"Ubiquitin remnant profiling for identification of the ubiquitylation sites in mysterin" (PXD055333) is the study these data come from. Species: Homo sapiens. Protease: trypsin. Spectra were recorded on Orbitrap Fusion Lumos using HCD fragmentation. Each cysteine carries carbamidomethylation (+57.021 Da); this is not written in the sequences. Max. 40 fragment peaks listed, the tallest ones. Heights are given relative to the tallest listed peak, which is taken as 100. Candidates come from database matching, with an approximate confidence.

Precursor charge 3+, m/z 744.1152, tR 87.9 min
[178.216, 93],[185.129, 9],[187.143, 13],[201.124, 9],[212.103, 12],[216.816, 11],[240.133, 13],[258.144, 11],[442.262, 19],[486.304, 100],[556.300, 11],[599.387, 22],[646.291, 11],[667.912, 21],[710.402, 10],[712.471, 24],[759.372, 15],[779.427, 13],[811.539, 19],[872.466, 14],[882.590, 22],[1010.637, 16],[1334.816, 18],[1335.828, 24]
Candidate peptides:
1) GVTIAQGGVLPNIQAVLLPK(+114.04)K, probability 90%
PTMs: a diglycine remnant of ubiquitin on K20 | Elemental formula: C101H176N28O28 | Precursor mass error: +1.3 ppm | Cleavages seen: 8 of 20 | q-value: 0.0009 | Neutral mass: 2229.324 Da
Peak annotations:
[178.216, 93] "unknown",[185.129, 9] "int IA",[187.143, 13] "unknown",[201.124, 9] "int VT",[212.103, 12] "int PN",[216.816, 11] "unknown",[240.133, 13] "b3-H2O",[258.144, 11] "b3",[442.262, 19] "b5",[486.304, 100] "y3",[556.300, 11] "unknown",[599.387, 22] "y4",[646.291, 11] "unknown",[667.912, 21] "y11++",[710.402, 10] "unknown",[712.471, 24] "y5",[759.372, 15] "unknown",[779.427, 13] "unknown",[811.539, 19] "y6",[872.466, 14] "unknown",[882.590, 22] "unknown",[1010.637, 16] "y8",[1334.816, 18] "y11",[1335.828, 24] "y11 isotope"